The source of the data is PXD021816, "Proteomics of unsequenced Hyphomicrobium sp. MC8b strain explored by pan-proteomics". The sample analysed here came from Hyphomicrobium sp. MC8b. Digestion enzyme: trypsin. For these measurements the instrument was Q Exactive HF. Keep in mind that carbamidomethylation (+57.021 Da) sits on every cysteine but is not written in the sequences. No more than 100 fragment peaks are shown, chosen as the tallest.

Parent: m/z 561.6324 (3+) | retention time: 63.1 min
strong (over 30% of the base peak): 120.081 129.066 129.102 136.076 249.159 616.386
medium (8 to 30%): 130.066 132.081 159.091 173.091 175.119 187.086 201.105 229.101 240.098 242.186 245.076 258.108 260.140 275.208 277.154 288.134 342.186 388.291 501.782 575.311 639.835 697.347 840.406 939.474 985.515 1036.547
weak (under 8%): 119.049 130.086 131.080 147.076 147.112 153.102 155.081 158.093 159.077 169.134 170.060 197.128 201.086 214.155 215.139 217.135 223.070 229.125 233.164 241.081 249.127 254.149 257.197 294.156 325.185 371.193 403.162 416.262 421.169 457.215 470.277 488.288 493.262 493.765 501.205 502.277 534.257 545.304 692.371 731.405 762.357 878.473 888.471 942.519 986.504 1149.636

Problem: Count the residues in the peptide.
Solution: Number of residues: 14.

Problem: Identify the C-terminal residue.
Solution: The residue is lysine (K).

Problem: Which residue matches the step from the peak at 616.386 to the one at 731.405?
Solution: With a residue mass of 115.027, aspartate (D) matches the gap of 115.019.

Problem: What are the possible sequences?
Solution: {"YIEQIGTFDPMLKK": 0.99}

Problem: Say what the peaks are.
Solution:
136.076 imm. Y
249.159 a2
120.081 imm. F
616.386 y5
129.102 y1-H2O
275.208 y2
575.311 y10++
1036.547 y9
388.291 y3
277.154 b2
342.186 internal PML
731.405 y6
147.112 y1
371.193 internal IEQ
130.086 y1-NH3
257.197 y2-H2O
534.257 b4
470.277 internal PMLK
878.473 y7
1149.636 y10
421.169 internal GTFD

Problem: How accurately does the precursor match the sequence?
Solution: Theoretical m/z = 561.6323, thus error = +0.3 ppm.

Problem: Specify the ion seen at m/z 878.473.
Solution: That's y7 at m/z 878.473, in other words the last 7 residues (FDPMLKK), charge 1+.

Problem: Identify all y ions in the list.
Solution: y1, y2, y3, y5, y6, y7, y9 and y10.